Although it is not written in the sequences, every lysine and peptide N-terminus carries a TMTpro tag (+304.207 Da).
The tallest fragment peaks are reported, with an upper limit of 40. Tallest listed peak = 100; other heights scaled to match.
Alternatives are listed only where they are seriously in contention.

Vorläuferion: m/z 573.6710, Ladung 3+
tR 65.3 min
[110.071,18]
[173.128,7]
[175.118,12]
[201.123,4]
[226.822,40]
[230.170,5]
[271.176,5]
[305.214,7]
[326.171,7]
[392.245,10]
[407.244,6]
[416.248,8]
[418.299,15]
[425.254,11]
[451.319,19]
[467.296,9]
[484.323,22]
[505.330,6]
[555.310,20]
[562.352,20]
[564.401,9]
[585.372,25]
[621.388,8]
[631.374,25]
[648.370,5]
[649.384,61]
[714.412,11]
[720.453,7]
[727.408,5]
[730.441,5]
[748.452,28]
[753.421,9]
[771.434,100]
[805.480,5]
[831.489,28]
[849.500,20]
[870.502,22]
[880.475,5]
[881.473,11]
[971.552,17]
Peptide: LSGSVTVGETPVIR, 99%
Molecular formula: C69[13C]7H132N18[15N]2O24; Precursor mass error: +0.7 ppm; Share of listed intensity explained: 72%; Cleavages seen: 11 of 13; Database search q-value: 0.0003
Fragment ions:
m/z 175.118: y1
m/z 484.323: y4
m/z 585.372: y5
m/z 714.412: y6
m/z 771.434: y7
m/z 870.502: y8
m/z 971.552: y9
m/z 418.299: b1
m/z 505.330: b2
m/z 562.352: b3
m/z 649.384: b4
m/z 748.452: b5
m/z 849.500: b6
m/z 271.176: y2-17
m/z 467.296: y4-17
m/z 753.421: y7-18
m/z 631.374: b4-18
m/z 730.441: b5-18
m/z 831.489: b6-18
m/z 621.388: a4
m/z 720.453: a5
m/z 173.128: VT-28 internal
m/z 201.123: VT internal
m/z 305.214: whole tag

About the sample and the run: Enzymatic digestion was performed using trypsin. Note that the instrument was Orbitrap Fusion Lumos.